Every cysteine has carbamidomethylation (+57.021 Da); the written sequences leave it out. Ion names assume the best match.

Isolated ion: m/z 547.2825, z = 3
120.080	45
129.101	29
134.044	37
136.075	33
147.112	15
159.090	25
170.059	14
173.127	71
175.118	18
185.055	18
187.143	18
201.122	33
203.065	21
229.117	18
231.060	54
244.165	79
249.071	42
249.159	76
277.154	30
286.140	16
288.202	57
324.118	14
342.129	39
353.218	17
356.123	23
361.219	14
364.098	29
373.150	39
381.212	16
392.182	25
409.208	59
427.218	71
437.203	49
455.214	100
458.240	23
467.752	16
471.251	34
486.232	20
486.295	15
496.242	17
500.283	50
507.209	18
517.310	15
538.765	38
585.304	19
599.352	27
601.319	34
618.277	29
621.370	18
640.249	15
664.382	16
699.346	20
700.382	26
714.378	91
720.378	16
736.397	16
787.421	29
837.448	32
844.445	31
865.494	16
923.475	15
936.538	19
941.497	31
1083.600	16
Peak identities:
147.112  y1 +K
244.165  y2 +P
486.295  y4 +IE
601.319  y5 +D
700.382  y6 +V
787.421  y7 +S
844.445  y8 +G
941.497  y9 +P
471.251  y9^2+
373.150  b3 +WAD
486.232  b4 +I
585.304  b5 +V
699.346  b6 +N
129.101  y1-H2O
923.475  y9-H2O
458.240  a4
455.214  internal DIEP
159.090  Imm-W
Ranking:
#1 WADIVNPGSVDIEPK (99%)
Modified residues: none; Chemical formula: C74H114N18O24; Calculated monoisotopic mass: 1638.8253 Da; Precursor mass error: +0.2 ppm; Bonds covered: 11 of 14; Protein: Chlorophyll a-b binding protein, chloroplastic (KIW84_013739, A0A9D5BL80); Organism: Pisum sativum; Observed mass: 1638.826 Da; Residues whose order the peaks leave open: W1-D3, I12-E13

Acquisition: The sample analysed here came from Lathyrus oleraceus. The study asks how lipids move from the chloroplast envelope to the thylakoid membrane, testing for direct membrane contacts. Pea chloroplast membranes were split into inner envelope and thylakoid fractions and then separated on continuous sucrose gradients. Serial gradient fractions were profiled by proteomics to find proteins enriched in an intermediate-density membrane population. Conditions of this sample: material: chloroplast membrane fraction; extract: sucrose gradient membrane fraction, in-gel tryptic digest. Cleaved with trypsin. What were the spectra measured on? Orbitrap Eclipse.